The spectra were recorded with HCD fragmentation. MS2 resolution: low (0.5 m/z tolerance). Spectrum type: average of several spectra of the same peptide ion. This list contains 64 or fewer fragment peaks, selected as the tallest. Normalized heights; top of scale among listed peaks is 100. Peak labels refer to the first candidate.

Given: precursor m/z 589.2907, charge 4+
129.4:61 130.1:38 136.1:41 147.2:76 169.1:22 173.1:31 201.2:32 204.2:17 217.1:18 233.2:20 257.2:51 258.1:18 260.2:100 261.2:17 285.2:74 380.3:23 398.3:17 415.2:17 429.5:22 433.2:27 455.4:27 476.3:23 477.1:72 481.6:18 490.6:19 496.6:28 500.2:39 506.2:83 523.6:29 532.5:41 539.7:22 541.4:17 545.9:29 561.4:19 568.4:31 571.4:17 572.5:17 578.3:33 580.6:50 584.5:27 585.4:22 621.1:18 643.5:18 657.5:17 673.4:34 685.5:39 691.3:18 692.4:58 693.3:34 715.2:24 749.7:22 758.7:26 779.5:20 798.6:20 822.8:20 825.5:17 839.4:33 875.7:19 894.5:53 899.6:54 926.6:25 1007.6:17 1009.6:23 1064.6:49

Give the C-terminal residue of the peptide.
K, that is, lysine.

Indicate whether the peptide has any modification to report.
The answer is no.

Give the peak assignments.
147.2 y1 +K
260.2 y2 +I
476.3 y4 +TD
692.4 y6 +SE
839.4 y7 +F
926.6 y8 +S
285.2 b2 +HF
398.3 b3 +I
455.4 b4 +G
568.4 b5 +L
825.5 b7 +QE
532.5 b9++ +HT
657.5 b11++ +LH
715.2 b12++ +D
477.1 b12+++
758.7 b13++ +S
506.2 b13+++
875.7 b15++ +FS
380.3 b3-H2O
257.2 a2
693.3 y6 isotope

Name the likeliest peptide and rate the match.
1) HFIGLQEHTLHDSFSETDIK	0.99

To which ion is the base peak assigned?
m/z 260.2 corresponds to y2, i.e. the last 2 residues (IK), charge 1+.

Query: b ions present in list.
b2, b3, b4, b5, b7, b9, b11, b12, b13 and b15.

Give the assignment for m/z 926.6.
m/z 926.6 is y8: the last 8 residues (SFSETDIK), charge 1+.